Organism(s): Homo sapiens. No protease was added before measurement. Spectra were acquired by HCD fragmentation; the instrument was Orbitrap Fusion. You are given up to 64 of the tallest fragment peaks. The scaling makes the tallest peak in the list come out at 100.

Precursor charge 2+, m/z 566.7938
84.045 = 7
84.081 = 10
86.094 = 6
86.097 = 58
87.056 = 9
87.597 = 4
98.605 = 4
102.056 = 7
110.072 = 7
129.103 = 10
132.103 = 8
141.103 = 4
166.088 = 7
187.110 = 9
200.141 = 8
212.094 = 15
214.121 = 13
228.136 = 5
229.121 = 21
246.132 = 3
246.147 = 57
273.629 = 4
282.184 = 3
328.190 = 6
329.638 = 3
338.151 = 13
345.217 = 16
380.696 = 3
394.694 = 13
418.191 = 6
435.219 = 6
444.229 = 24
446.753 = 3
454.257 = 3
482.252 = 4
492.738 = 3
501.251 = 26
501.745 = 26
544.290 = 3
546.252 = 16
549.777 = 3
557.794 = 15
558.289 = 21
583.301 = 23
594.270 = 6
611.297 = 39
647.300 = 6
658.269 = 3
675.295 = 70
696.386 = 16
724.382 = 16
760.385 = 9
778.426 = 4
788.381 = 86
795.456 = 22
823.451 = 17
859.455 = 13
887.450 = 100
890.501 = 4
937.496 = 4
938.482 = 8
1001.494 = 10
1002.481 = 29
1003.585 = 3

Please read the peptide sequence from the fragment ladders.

Neutral mass 1131.573 Da (precursor m/z 566.7938, 2+).

y ladder as read from the C-terminus, with water plus a proton (19.018) as the base:
y1 132.103: +113.085 = L/I
y2 246.147: +114.044 = N
y3 345.217: +99.070 = V
From the last y ion to the whole peptide (MH+): 787.36 = a gap of unknown composition

b series, read from the N-terminus, starting from a proton (1.007):
b 418.191: +417.184 = a gap of unknown composition
b 546.252: +128.061 = Q
b 675.295: +129.043 = E
b 788.381: +113.086 = L/I
b 887.450: +99.069 = V
b 1001.494: +114.044 = N
Subtracting water and the last b ion from MH+: 113.08 = L/I

Sequence with mass gaps: (417.184 Da)QELVNL. Any L could be I.

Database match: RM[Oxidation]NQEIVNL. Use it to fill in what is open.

- RM[Oxidation]N: calculated 417.179, observed 417.184
The whole peptide comes to 1131.571 Da, against 1131.573 measured.

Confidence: 99%
What each peak is: 84.045 = immonium E-H2O, 86.097 = immonium L/I, 87.056 = immonium N, 102.056 = immonium E, 132.103 = y1, 214.121 = int VN, 228.136 = y2-H2O, 229.121 = y2-NH3, 246.147 = y2, 273.629 = b4^2, 328.190 = y3-NH3, 329.638 = b5-NH3^2, 338.151 = b5^2, 345.217 = y3, 394.694 = b6^2, 418.191 = b3, 435.219 = b7-H2O^2, 444.229 = b7^2, 482.252 = b4-CH4SO, 492.738 = b8-NH3^2, 501.251 = b8^2, 546.252 = b4, 557.794 = precursor-H2O^2, 558.289 = precursor-NH3^2, 611.297 = b5-CH4SO, 647.300 = a5, 658.269 = b5-NH3, 675.295 = b5, 724.382 = b6-CH4SO, 760.385 = a6, 788.381 = b6, 823.451 = b7-CH4SO, 859.455 = a7, 887.450 = b7, 937.496 = b8-CH4SO, 1001.494 = b8